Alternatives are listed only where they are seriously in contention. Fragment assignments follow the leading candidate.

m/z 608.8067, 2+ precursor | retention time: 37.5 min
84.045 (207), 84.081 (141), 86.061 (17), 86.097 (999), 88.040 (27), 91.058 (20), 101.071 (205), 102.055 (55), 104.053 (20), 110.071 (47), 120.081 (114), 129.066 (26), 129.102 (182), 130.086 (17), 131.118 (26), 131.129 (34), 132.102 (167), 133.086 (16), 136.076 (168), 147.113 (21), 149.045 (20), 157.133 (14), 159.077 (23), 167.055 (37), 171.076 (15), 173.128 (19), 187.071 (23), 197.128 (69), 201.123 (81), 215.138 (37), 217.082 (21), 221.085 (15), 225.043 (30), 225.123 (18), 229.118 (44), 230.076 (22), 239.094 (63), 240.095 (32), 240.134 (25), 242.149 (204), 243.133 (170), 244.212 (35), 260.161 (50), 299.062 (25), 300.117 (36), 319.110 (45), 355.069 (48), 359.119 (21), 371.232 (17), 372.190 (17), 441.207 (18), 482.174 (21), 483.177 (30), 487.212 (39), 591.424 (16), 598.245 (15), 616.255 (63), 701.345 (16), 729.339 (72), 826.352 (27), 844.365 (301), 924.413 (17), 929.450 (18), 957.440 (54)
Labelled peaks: 84.05 [imm E-H2O]; 84.08 [imm K-NH3]; 86.10 [imm L/I]; 88.04 [imm D]; 101.07 [imm Q]; 102.06 [imm E]; 132.10 [y1+]; 201.12 [LD-CO internal]; 229.12 [LD internal]; 230.08 [ND internal]; 240.13 [b2-H2O+]; 242.15 [y2-H2O+]; 243.13 [y2-NH3+]; 260.16 [y2+]; 300.12 [b5-NH3++]; 359.12 [END internal]; 372.19 [b3+]; 487.21 [b4+]; 598.25 [b5-H2O+]; 616.26 [b5+]; 701.35 [a6+]; 729.34 [b6+]; 826.35 [b7-H2O+]; 844.37 [b7+]; 929.45 [a8+]; 957.44 [b8+]
Candidate sequences:
- KENDELDIQL (prob. 0.99)
Mods: none
Elemental formula: C51H85N13O21
Precursor mass error: +0.5 ppm
Species: Homo sapiens
Measured neutral mass: 1215.599 Da
Stretches of unproven order: K1-N3

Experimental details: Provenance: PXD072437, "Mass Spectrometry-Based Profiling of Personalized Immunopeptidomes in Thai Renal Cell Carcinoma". Origin (species): Homo sapiens. Sample conditions: material: kidney tumour tissue; clinical group: renal cell carcinoma; extract: HLA class I immunopeptides (W6/32 immunoprecipitation); fraction: 5. The peptides were analyzed without enzymatic digestion. Instrument used: Q Exactive HF.